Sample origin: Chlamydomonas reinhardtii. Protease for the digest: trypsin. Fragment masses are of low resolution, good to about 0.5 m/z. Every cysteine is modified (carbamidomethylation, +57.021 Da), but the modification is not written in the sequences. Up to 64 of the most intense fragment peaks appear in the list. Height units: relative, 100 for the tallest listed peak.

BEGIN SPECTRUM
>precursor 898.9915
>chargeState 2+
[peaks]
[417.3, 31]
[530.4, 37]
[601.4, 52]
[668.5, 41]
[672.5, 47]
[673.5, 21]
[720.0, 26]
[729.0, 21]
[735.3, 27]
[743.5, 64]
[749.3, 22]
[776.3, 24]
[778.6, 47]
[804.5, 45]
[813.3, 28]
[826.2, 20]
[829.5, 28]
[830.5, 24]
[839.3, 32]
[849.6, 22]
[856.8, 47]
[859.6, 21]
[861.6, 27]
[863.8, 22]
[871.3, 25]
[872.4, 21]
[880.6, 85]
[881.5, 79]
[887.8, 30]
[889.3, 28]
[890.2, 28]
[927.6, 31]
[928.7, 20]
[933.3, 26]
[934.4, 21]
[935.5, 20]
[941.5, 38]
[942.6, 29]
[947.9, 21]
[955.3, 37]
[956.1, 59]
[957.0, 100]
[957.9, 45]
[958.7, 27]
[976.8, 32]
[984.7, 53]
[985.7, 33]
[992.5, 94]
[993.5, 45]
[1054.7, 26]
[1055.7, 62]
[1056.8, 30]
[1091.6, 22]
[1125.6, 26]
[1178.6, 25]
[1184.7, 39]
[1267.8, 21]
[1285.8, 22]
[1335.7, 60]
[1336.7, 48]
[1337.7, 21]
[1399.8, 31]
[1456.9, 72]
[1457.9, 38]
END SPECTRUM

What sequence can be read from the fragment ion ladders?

Precursor at m/z 898.9915 and 2+, hence neutral mass 1795.968 Da.

Starting from water plus a proton (19.018), the y series reads from the C-terminus:
y ion 417.3: +398.3 = a stretch that the mass alone does not identify
y ion 530.4: +113.1 = L/I
y ion 601.4: +71.0 = A
y ion 672.5: +71.1 = A
y ion 743.5: +71.0 = A
y ion 856.8: +113.3 = L/I
y ion 984.7: +127.9 = K/Q
y ion 1055.7: +71.0 = A
y ion 1184.7: +129.0 = E
y ion 1285.8: +101.1 = T
y ion 1399.8: +114.0 = possibly N, or G + G
y ion 1456.9: +57.1 = G
Difference between MH+ and the last y ion: 340.1 = a stretch that the mass alone does not identify

b ladder from the N-terminus, baseline proton = 1.007:
b ion 941.5: +940.5 = a stretch that the mass alone does not identify
b ion 1054.7: +113.2 = L/I
b ion 1125.6: +70.9 = A

What the steps support is <gap 340.1>G<gap 114.0>TEA(K/Q)LAAAL<gap 398.3>; they leave the rest open. Any L could be I.

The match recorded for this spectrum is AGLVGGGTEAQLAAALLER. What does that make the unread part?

- AGLV: calculated 340.211, observed 340.1
- GG: calculated 114.043, observed 114.0
- LER: calculated 398.228, observed 398.3
The peptide's calculated mass is 1795.979 Da.

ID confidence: secure
Ion assignments: 417.3 -> y3+; 530.4 -> y4+; 601.4 -> y5+; 672.5 -> y6+; 743.5 -> y7+; 856.8 -> y8+; 984.7 -> y9+; 1055.7 -> y10+; 1184.7 -> y11+; 1285.8 -> y12+; 1399.8 -> y14+; 1456.9 -> y15+; 729.0 -> y15++; 778.6 -> y16++; 863.8 -> y18++; 941.5 -> b11+; 1054.7 -> b12+; 1125.6 -> b13+; 720.0 -> y15-H2O++; 826.2 -> y17-H2O++; 1178.6 -> b14-H2O+; 1267.8 -> b15+ or y12-H2O+; 673.5 -> y6+ isotope; 942.6 -> b11+ isotope; 985.7 -> y9+ isotope; 1056.8 -> y10+ isotope; 1457.9 -> y15+ isotope